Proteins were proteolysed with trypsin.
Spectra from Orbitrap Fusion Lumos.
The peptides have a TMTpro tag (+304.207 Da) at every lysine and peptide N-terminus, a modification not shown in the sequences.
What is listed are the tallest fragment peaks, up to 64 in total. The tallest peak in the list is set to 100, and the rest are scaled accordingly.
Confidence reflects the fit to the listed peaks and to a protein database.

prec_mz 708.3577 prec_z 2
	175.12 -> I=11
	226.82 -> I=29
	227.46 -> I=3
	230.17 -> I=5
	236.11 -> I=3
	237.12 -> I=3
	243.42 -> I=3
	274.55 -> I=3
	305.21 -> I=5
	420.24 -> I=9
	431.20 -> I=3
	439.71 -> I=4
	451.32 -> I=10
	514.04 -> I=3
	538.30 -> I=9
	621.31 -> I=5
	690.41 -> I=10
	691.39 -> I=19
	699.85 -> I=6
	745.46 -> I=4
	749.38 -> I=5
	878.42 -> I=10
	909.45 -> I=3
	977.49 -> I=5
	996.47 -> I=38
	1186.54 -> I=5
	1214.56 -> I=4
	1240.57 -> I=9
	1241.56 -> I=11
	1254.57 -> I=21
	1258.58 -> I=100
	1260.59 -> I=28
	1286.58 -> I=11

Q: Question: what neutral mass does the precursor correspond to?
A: Subtract 1.00728 from the m/z and multiply the result by 2: 1414.701 Da.

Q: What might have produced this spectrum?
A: DSNQEVTYR
Match probability: 99%
Other contenders: none close

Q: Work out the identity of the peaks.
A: {"y1": 175.12, "y4": 538.30, "y7": 909.45, "y8": 996.47, "b1": 420.24, "b3": 621.31, "b4": 749.38, "b5": 878.42, "b6": 977.49, "precursor-NH3^2+": 699.85, "cleaved tag": 305.21}

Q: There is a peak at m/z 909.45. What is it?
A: That's y7 at m/z 909.45, in other words the last 7 residues (NQEVTYR), charge 1+.

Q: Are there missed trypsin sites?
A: Zero.